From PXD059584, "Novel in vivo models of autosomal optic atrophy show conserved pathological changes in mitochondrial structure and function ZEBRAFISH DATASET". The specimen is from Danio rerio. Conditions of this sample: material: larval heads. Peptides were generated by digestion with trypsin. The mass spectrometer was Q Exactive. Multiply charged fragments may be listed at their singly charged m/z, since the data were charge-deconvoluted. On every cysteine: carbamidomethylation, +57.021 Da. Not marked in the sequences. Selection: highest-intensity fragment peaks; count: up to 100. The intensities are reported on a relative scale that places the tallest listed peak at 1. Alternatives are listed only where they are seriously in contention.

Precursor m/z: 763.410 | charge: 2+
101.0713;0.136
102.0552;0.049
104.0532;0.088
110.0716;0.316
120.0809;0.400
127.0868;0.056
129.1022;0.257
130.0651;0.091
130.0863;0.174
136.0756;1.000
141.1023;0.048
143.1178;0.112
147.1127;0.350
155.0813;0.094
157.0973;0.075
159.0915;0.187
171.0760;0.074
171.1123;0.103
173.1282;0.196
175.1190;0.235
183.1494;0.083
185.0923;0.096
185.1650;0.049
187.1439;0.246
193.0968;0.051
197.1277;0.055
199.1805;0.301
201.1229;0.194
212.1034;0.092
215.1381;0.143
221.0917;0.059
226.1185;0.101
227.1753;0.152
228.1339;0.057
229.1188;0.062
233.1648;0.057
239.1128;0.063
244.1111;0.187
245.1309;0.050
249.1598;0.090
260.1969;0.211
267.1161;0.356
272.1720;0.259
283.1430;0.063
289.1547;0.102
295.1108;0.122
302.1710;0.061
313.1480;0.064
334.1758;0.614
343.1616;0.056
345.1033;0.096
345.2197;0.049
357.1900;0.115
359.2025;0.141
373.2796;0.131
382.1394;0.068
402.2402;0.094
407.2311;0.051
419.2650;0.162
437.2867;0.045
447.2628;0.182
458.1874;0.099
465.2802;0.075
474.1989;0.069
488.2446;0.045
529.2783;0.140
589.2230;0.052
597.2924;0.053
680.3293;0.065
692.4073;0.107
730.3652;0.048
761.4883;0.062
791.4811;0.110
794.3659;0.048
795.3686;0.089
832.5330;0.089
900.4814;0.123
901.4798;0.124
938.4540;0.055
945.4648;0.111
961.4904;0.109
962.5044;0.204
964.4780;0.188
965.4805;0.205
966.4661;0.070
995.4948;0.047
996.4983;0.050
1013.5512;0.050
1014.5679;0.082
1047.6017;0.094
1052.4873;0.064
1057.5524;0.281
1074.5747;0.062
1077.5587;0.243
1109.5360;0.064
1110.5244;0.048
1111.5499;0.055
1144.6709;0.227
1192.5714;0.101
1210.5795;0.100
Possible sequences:
  MYSPSQAGAFILIK - 99%
Calculated monoisotopic mass: 1524.8010 Da; Backbone bonds with an ion: 7 of 13
Labelled peaks:
136.0756,imm(Y)
120.0809,imm(F)
267.1161,a2
147.1127,y1
129.1022,y1-H2O
1144.6709,y11
260.1969,y2
130.0863,y1-NH3
101.0713,imm(Q)
373.2796,y3
295.1108,b2
832.5330,y8
104.0532,imm(M)
382.1394,b3
313.1480,internal PSQ
761.4883,y7